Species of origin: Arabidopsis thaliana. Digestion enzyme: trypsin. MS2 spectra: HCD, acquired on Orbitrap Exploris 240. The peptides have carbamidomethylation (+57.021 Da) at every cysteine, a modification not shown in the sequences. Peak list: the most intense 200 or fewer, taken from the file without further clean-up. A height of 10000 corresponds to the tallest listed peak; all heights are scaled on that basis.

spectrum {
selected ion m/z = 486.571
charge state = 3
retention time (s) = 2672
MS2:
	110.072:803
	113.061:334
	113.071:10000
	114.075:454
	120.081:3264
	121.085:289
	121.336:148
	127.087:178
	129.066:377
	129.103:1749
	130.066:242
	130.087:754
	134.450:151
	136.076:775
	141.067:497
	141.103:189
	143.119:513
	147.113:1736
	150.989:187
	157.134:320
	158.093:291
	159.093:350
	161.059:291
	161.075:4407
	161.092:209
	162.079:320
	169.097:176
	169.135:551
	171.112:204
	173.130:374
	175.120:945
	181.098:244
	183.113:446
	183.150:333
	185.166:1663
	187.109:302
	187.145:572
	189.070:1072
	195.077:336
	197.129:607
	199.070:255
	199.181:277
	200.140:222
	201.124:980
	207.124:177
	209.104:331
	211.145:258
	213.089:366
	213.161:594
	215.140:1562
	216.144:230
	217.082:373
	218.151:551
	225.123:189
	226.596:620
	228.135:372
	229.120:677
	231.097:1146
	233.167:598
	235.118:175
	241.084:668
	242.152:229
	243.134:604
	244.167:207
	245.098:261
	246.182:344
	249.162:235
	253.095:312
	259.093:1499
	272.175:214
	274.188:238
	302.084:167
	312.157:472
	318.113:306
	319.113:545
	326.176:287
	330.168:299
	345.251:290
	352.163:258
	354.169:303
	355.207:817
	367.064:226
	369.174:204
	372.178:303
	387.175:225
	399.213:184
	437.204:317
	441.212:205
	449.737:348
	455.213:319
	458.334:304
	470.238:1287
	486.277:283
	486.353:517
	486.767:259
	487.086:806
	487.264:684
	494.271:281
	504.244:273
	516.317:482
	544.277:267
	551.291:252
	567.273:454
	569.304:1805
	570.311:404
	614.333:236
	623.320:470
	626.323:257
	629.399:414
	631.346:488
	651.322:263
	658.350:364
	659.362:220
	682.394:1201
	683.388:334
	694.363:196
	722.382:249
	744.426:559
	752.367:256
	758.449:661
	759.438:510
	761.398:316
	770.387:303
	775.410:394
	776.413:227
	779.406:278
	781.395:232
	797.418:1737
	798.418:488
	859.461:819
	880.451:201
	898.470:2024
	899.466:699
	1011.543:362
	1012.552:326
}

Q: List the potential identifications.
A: GMEELTDIVDHAK
Est. probability: 99%

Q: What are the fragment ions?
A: {"147.11": "y1", "218.15": "y2", "355.21": "y3", "470.24": "y4", "569.30": "y5", "682.39": "y6", "797.42": "y7", "399.21": "y7++", "898.47": "y8", "449.74": "y8++", "1011.54": "y9", "189.07": "b2", "318.11": "b3", "129.10": "y1-H2O", "130.09": "y1-NH3", "200.14": "y2-H2O", "201.12": "y2-NH3", "551.29": "y5-H2O", "779.41": "y7-H2O", "880.45": "y8-H2O", "626.32": "y11-H2O++", "161.08": "a2", "312.16": "int LTD-H2O", "330.17": "int LTD", "352.16": "int VDH", "354.17": "int EEL-H2O", "372.18": "int EEL", "110.07": "H immonium", "162.08": "a2 M+1", "570.31": "y5 M+1", "798.42": "y7 M+1", "899.47": "y8 M+1", "1012.55": "y9 M+1"}

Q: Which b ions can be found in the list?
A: b2 and b3.